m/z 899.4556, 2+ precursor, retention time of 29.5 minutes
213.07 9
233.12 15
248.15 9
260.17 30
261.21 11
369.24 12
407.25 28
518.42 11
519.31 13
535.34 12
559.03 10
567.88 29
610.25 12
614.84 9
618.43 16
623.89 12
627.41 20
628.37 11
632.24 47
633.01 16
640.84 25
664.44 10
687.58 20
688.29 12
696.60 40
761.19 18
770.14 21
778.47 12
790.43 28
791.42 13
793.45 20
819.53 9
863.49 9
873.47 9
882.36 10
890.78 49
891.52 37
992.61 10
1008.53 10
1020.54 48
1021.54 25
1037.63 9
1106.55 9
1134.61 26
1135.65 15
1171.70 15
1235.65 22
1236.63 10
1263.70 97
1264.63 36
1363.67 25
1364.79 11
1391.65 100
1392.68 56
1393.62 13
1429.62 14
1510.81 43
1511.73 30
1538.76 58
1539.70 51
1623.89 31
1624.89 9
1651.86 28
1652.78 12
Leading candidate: VLREEYTENEQFIK (prob. 99%)
Calculated monoisotopic mass: 1796.8945 Da
Precursor mass error: +1.2 ppm
Order not shown by the fragments: V1-L2
What each peak is: 1391.65 b11, 1263.70 b10, 1538.76 b12, 1392.68 b11 13C, 1539.70 b12 13C, 890.78 parent-18^2+, 1020.54 b8, 632.24 b10^2+, 696.60 b11^2+, 891.52 b7, 1264.63 b10 13C, 260.17 y2, 567.88 b9^2+, 407.25 y3, 790.43 b6, 1651.86 b13, 1134.61 b9, 1363.67 a11, 1021.54 b8 13C, 1235.65 a10, 770.14 b12^2+, 793.45 y12^2+, 627.41 b5, 1171.70 y9, 1135.65 b9 13C, 1429.62 y11, 791.42 b6 13C, 535.34 y4, 1652.78 b13 13C, 369.24 b3, 778.47 y6, 518.42 y4-17, 664.44 y5, 1008.53 y8, 1106.55 a9, 863.49 a7, 873.47 b7-18, 213.07 b2

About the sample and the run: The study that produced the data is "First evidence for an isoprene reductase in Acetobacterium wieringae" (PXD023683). Experimental condition: organism: enrichment culture (Acetobacterium wieringae and Comamonas sp.); material: cells; medium: H2/bicarbonate minimal medium; treatment: no isoprene; time: 10 days. For digestion, trypsin was used. Fragment spectra were generated by HCD and measured on Orbitrap Fusion Lumos. MS2 resolution: low (0.5 m/z tolerance).